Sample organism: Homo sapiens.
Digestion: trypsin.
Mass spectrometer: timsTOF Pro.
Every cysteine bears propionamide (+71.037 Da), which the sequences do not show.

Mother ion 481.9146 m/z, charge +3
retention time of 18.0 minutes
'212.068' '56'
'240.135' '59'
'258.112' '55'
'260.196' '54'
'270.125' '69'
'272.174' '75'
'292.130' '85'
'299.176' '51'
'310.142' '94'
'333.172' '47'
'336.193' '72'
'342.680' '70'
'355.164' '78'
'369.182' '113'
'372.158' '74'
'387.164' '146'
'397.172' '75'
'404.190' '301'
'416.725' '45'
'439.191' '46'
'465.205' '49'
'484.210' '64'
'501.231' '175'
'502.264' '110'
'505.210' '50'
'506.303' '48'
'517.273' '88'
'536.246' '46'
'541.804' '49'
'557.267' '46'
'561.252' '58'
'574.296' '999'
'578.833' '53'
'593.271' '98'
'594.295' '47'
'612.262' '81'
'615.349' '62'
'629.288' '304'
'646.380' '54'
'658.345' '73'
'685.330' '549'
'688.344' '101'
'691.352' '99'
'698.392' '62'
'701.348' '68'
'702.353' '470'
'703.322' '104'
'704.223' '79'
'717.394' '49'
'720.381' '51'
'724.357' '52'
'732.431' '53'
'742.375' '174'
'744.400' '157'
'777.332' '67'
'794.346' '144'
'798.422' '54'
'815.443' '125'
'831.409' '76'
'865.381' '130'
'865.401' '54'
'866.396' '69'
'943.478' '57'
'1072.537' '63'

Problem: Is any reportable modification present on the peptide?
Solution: No reportable modification.

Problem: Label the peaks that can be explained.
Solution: 404.190 (y3 +NDR) | 517.273 (y4 +L) | 574.296 (y5 +G) | 702.353 (y6 +Q) | 815.443 (y7 +L) | 1072.537 (y9 +EQ) | 501.231 (b4) | 629.288 (b5 +Q) | 742.375 (b6 +L) | 387.164 (y3-NH3) | 557.267 (y5-NH3) | 685.330 (y6-NH3) | 342.680 (y6-H2O 2+) | 355.164 (b3-NH3) | 484.210 (b4-NH3) | 612.262 (b5-NH3) | 724.357 (b6-H2O)

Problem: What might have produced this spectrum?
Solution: NEKEQLQGLNDR - firm, 99%